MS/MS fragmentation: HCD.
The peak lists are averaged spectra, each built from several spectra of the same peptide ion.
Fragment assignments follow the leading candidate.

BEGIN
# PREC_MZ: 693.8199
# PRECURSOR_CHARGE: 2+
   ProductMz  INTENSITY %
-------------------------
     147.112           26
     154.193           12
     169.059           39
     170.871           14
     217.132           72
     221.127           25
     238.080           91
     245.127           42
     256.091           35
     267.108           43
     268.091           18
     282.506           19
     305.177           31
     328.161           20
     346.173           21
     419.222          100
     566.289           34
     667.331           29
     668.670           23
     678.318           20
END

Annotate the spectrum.
- 147.112: y1
- 169.059: b2
- 217.132: PF-CO internal
- 238.080: b3-H2O
- 245.127: PF internal
- 256.091: b3
- 305.177: y3
- 328.161: PFT-H2O internal
- 346.173: PFT internal
- 419.222: y5
- 566.289: y6
- 667.331: y7

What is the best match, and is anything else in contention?
1. Q[Gln->pyro-Glu]GSGYPFTFGGGTK (firm)

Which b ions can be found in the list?
b2 and b3.

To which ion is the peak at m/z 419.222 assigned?
The ion observed at m/z 419.222 is y5. It represents the last 5 residues (GGGTK), charge 1+.

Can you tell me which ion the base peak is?
That peak, m/z 419.222, is y5: the last 5 residues (GGGTK), charge 1+.